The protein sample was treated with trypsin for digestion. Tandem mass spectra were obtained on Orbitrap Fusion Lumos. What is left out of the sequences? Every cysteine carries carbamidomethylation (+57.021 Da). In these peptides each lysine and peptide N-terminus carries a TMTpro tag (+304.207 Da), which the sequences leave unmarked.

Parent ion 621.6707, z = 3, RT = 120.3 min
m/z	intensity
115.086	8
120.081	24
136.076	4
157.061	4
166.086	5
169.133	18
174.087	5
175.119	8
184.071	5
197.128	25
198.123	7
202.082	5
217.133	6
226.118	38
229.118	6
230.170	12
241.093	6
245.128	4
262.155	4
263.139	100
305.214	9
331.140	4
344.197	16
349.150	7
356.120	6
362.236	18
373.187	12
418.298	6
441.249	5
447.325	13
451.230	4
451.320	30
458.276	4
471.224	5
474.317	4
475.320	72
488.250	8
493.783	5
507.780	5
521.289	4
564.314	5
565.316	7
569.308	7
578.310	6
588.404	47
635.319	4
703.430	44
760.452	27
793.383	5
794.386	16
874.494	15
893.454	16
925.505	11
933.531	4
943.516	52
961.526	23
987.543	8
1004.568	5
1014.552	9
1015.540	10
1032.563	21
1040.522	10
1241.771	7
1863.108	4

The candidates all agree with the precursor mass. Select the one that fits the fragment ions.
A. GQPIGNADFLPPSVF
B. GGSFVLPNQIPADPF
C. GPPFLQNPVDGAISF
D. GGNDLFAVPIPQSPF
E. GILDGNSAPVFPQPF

GILDGNSAPVFPQPF, option E. Matching b and y ions: 2 for A, 3 for B, 2 for C, 3 for D and 12 for E.

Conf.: confident
Annotation: 166.086 is y1, 263.139 is y2, 488.250 is y4, 635.319 is y5, 362.236 is b1, 475.320 is b2, 588.404 is b3, 703.430 is b4, 760.452 is b5, 874.494 is b6, 961.526 is b7, 1032.563 is b8, 245.128 is y2-H2O, 373.187 is y3-H2O, 471.224 is y4-NH3, 943.516 is b7-H2O, 1014.552 is b8-H2O, 1015.540 is b8-NH3, 447.325 is a2, 933.531 is a7, 1004.568 is a8, 169.133 is int(PV-CO), 174.087 is int(NS-CO), 184.071 is int(NS-H2O), 197.128 is int(PV), 198.123 is int(PQ-CO), 202.082 is int(NS), 226.118 is int(PQ), 229.118 is int(LD), 344.197 is int(PVF), 441.249 is int(PVFP), 569.308 is int(PVFPQ), 120.081 is F immonium, 305.214 is intact tag